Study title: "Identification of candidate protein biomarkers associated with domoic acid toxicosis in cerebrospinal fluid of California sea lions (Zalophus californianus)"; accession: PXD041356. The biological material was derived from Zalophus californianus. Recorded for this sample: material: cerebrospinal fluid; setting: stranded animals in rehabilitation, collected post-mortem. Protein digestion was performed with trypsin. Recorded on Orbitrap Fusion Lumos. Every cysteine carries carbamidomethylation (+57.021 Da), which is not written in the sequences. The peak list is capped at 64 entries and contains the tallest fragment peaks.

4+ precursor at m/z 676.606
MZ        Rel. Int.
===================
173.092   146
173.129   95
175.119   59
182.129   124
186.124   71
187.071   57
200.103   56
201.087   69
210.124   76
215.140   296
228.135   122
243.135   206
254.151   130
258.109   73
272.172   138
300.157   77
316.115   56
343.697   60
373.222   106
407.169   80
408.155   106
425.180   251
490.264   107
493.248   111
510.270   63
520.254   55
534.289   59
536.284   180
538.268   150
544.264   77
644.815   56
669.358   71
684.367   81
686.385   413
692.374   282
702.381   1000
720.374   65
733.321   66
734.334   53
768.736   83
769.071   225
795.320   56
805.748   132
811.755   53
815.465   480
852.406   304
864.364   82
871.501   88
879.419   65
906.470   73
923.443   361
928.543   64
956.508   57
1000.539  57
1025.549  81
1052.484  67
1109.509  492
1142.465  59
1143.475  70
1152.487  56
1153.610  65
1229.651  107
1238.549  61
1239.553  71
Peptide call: ATVQGAQHVFQHAVTQEGKPVTNQK
Match probability: 90%
Mods: none
Calculated monoisotopic mass: 2702.3889 Da
Bond coverage: 8 of 24
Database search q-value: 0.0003
Neutral mass: 2702.395 Da
Interpreted peaks: y4 at 490.264 | y6 at 686.385 | y6^2+ at 343.697 | y8 at 871.501 | y9 at 1000.539 | y11 at 1229.651 | y16^2+ at 906.470 | y21^3+ at 768.736 | b2 at 173.092 | y6-NH3 at 669.358 | b3-H2O at 254.151 | b6-H2O at 510.270 | y21^3+ isotope at 769.071
Probable second peptide in the scan: LEGEACGVYTPR [z=2] - y1 at 175.119 | b2 at 243.135 | y2 at 272.172 | b3 at 300.157 | y3 at 373.222 | y4 at 536.284 | y6 at 692.374 | y7 at 852.406 | y8 at 923.443 | y9 at 1052.484 | y10 at 1109.509 | y11 at 1238.549